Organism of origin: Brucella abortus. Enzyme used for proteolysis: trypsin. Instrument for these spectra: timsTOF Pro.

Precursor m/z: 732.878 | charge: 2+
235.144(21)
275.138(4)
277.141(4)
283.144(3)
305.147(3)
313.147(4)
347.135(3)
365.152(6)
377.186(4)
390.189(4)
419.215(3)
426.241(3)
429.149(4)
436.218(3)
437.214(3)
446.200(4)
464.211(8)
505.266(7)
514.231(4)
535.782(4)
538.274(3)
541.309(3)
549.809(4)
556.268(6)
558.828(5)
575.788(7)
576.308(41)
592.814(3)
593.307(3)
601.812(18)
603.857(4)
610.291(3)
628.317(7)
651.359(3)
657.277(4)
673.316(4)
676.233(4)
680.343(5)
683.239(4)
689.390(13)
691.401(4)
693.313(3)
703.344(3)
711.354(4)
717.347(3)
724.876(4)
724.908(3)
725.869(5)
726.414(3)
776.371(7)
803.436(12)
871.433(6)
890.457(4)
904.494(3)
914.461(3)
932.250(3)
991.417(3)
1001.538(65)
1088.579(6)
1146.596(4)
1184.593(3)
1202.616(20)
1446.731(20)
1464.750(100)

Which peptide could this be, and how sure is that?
{"YVGGSPTNIATGTAR": "almost certain"}

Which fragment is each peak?
a2+ 235.144 | b4+ 377.186 | a5+ 436.218 | b5-H2O+ 446.200 | b5+ 464.211 | y5+ 505.266 | y11-H2O++ 535.782 | y6+ 576.308 | y13-H2O++ 592.814 | y13-NH3++ 593.307 | y13++ 601.812 | y7+ 689.390 | b8+ 776.371 | y8+ 803.436 | b9-H2O+ 871.433 | y9+ 904.494 | y10+ 1001.538 | y11+ 1088.579 | y13-H2O+ 1184.593 | y13+ 1202.616 | parent+ 1464.750